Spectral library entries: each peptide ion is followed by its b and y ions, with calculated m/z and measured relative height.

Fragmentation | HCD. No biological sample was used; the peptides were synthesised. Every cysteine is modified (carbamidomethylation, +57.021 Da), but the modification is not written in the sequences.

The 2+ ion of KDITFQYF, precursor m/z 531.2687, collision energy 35
166.086  100 (y_1)
244.129  12 (b_2)
329.150  46 (y_2)
357.213  16 (b_3)
367.198  2 (b_6 2+)
457.208  2 (y_3)
458.261  18 (b_4)
605.329  19 (b_5)
733.388  26 (b_6)
896.451  7 (b_7)

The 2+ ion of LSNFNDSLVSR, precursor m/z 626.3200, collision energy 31
175.119  14 (y_1)
201.123  24 (b_2)
262.151  33 (y_2)
315.166  11 (b_3)
361.219  24 (y_3)
462.235  5 (b_4)
469.241  3 (y_8 2+)
474.303  17 (y_4)
526.262  4 (y_9 2+)
561.336  55 (y_5)
569.778  3 (y_10 2+)
676.362  53 (y_6)
790.405  100 (y_7)
891.421  2 (b_8)
937.474  66 (y_8)
1051.517  40 (y_9)
1138.549  38 (y_10)

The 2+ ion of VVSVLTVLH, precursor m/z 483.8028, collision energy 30
156.077  19 (y_1)
199.144  43 (b_2)
269.161  25 (y_2)
286.176  11 (b_3)
341.218  4 (y_6 2+)
368.229  12 (y_3)
469.277  18 (y_4)
582.361  30 (y_5)
681.429  10 (y_6)
768.461  100 (y_7)
867.530  9 (y_8)

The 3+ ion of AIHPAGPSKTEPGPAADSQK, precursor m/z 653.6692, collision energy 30
147.113  6 (y_1)
275.171  1 (y_2)
322.187  65 (b_3)
358.682  8 (y_7 2+)
362.203  12 (y_3)
387.193  1 (y_8 2+)
435.719  23 (y_9 2+)
477.230  4 (y_4)
490.277  3 (b_5)
545.288  8 (b_11 2+)
547.299  4 (b_6)
548.267  4 (y_5)
622.325  3 (b_13 2+)
706.854  4 (y_14 2+)
716.357  8 (y_7)
731.383  4 (b_8)
735.365  13 (y_15 2+)
770.884  8 (y_16 2+)
773.379  11 (y_8)
799.402  5 (b_17 2+)
819.410  100 (y_17 2+)
859.478  3 (b_9)
870.432  48 (y_9)
999.474  3 (y_10)
1089.569  8 (b_11)
1100.522  7 (y_11)

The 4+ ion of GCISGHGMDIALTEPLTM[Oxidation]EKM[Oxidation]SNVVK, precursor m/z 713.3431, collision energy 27
147.113  8 (y_1)
218.059  17 (b_2)
246.181  5 (y_2)
418.175  2 (b_4)
458.176  6 (b_9 2+)
470.244  12 (y_12 3+)
514.718  5 (b_10 2+)
546.325  2 (y_5)
550.237  14 (b_11 2+)
599.794  5 (y_10 2+)
606.779  5 (b_12 2+)
612.256  3 (b_6)
656.336  5 (y_11 2+)
657.302  5 (b_13 2+)
704.862  100 (y_12 2+)
769.384  18 (y_13 2+)
792.725  2 (y_21 3+)
819.907  54 (y_14 2+)
840.743  6 (y_23 3+)
876.450  32 (y_15 2+)
878.438  6 (y_24 3+)
911.968  14 (y_16 2+)
915.345  20 (b_9)
1028.429  12 (b_10)
1099.466  34 (b_11)
1198.581  3 (y_10)
1212.550  5 (b_12)

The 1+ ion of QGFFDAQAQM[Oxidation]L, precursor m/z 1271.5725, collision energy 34
132.102  9 (y_1)
186.087  32 (b_2)
279.137  92 (y_2)
333.156  100 (b_3)
407.196  26 (y_3)
478.233  21 (y_4)
480.224  21 (b_4)
595.251  15 (b_5)
606.292  11 (y_5)
666.288  36 (b_6)
794.347  17 (b_7)
865.384  21 (b_8)